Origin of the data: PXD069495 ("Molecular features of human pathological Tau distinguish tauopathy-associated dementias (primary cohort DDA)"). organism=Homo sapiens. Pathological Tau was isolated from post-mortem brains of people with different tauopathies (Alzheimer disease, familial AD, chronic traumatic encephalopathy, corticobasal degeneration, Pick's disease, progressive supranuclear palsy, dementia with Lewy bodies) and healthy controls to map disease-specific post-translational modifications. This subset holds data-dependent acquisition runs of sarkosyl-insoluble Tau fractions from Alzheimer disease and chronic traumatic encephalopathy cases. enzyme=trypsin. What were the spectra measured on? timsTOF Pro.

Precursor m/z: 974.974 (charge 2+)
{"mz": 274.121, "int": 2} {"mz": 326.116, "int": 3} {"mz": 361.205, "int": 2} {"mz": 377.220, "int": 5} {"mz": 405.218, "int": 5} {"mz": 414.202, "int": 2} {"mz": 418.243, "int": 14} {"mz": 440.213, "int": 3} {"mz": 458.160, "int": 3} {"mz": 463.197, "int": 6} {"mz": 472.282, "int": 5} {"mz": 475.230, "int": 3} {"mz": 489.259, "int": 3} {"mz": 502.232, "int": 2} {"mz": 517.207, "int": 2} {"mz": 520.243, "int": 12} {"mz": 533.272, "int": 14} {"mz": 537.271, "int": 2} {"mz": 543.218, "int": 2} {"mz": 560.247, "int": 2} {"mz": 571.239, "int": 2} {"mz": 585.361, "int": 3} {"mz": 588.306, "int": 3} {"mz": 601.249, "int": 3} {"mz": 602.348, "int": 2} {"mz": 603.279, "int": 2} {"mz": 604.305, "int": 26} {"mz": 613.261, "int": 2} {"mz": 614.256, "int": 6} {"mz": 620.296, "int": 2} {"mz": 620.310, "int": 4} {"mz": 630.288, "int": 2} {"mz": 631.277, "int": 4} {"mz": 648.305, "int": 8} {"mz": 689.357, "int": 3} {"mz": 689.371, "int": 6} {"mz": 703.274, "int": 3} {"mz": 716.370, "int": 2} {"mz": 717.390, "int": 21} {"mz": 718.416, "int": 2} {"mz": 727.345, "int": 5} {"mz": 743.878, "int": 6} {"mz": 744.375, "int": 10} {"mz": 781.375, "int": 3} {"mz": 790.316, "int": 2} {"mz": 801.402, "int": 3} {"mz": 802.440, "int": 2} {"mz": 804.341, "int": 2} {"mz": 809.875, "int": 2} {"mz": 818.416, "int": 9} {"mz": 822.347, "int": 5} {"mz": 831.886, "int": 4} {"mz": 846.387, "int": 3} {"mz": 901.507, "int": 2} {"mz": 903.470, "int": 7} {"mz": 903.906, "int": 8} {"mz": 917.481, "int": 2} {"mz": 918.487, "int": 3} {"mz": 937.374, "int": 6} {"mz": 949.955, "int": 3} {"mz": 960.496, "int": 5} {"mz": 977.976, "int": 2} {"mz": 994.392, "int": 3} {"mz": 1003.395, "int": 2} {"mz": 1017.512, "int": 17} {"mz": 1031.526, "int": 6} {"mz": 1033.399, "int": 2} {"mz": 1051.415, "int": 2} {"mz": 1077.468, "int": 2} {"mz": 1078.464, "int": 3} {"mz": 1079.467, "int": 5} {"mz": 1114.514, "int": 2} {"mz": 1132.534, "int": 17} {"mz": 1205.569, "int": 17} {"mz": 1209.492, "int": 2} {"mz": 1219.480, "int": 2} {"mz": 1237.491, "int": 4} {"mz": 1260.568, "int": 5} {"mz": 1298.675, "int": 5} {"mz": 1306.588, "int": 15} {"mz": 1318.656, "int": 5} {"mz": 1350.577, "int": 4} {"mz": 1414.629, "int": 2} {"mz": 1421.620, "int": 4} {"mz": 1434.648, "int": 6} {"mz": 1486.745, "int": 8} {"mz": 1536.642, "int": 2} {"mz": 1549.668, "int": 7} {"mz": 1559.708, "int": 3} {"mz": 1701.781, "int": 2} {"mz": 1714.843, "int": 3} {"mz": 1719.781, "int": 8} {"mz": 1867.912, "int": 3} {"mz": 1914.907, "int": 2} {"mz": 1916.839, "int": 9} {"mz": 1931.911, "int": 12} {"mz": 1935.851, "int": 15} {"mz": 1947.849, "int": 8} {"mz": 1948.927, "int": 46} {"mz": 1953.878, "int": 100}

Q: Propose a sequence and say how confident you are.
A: FSNNPALC(pam)NVESIQWR
Confidence: very strong
Also possible: -

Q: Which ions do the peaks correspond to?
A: y2 at 361.205 | b4 at 463.197 | y3 at 489.259 | b5-NH3 at 543.218 | b5 at 560.247 | y4 at 602.348 | y9^2+ at 603.279 | b6-H2O at 613.261 | b6-NH3 at 614.256 | b6 at 631.277 | y5 at 689.371 | a7 at 716.370 | b7-NH3 at 727.345 | y12^2+ at 743.878 | b7 at 744.375 | y6-NH3 at 801.402 | y6 at 818.416 | y7 at 917.481 | y8 at 1031.526 | b10-NH3 at 1114.514 | y9 at 1205.569 | b11 at 1260.568 | y10 at 1318.656 | y12 at 1486.745 | y14 at 1714.843 | prec at 1948.927

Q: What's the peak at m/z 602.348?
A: m/z 602.348 is labelled y4, which refers to the last 4 residues (IQWR), charge 1+.

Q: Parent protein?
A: Epidermal growth factor receptor (EGFR, P00533), residues 150 to 165.